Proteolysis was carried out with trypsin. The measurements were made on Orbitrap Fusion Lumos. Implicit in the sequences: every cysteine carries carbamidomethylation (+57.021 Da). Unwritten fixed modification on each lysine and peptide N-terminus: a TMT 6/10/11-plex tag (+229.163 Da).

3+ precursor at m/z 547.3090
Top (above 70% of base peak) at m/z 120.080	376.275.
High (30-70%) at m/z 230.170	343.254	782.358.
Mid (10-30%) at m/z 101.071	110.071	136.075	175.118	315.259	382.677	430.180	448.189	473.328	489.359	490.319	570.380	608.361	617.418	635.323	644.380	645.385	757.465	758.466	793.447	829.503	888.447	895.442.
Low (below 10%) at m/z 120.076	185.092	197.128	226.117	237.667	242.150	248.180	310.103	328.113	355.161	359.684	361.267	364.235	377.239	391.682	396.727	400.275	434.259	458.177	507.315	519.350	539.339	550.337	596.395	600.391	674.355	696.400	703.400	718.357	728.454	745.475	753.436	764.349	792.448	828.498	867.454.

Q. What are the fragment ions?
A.
  101.07 immonium Q
  120.08 immonium F
  230.17 tag ion
  376.28 y1
  377.24 b1
  489.36 y2
  600.39 y3-NH3
  617.42 y3
  635.32 b3
  718.36 b4-CH4SO
  728.45 y4-NH3
  745.48 y4
  764.35 b4-H2O
  782.36 b4
  895.44 b5

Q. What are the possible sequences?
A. FEEM(+15.99)IQQIK
Confidence: 99%

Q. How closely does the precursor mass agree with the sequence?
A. Error in ppm: -0.3 (calculated m/z 547.3092).

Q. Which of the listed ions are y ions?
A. y1, y2, y3 and y4.